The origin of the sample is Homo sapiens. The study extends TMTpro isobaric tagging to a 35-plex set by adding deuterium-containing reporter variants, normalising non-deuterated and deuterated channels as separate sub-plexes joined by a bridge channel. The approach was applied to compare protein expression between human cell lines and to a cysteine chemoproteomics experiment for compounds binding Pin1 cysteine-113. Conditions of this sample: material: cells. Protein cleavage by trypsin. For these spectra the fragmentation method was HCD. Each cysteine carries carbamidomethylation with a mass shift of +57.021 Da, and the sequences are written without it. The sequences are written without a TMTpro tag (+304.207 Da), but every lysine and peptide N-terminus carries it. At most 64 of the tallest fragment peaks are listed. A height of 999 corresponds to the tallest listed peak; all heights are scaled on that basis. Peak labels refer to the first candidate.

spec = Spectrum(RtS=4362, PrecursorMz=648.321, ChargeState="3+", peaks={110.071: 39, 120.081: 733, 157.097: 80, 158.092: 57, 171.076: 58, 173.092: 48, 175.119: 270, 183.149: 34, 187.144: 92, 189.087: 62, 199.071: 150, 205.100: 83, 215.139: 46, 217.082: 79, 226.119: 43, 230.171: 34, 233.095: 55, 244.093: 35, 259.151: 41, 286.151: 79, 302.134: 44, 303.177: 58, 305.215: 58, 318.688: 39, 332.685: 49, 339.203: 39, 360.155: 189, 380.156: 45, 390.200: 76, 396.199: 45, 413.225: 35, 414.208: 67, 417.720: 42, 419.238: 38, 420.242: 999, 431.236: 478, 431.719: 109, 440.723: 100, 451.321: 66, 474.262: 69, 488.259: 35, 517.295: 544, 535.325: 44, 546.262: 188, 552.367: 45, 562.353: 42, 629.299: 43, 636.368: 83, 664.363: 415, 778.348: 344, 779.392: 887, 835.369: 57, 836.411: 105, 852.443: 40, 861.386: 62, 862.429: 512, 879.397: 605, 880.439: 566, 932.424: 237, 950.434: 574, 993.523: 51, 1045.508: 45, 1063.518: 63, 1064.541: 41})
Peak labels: b1 = 420.242; b4 = 779.392; F immonium = 120.081; y7 = 879.397; y8 = 950.434; b5 = 880.439; b2 = 517.295; b5-H2O = 862.429; y3 = 431.236; b3 = 664.363; y6 = 778.348; y1 = 175.119; y8-H2O = 932.424; int(PFD) = 360.155; y4 = 546.262; int(DT-H2O) = 199.071; int(TL-CO) = 187.144; int(TM-CO) = 205.100; a3 = 636.368; int(DT) = 217.082; y2-NH3 = 286.151; y3-NH3 = 414.208; y9 = 1063.518; y7-H2O = 861.386; int(DT-CO) = 189.087; cleaved tag = 305.215; y2 = 303.177; y1-NH3 = 158.092; int(TM) = 233.095; b6 = 993.523; int(AT) = 173.092; int(TL) = 215.139; y9-H2O = 1045.508; y5-H2O = 629.299; a5 = 852.443; int(DQ) = 244.093; y3-H2O = 413.225
Candidate sequences:
* DPFDTLATMTDQQR (0.99)
PTMs: only the fixed ones | Theoretical neutral mass: 1941.9427 Da | From protein: Zinc finger RNA-binding protein (ZFR, Q96KR1) | Residues: 994-1007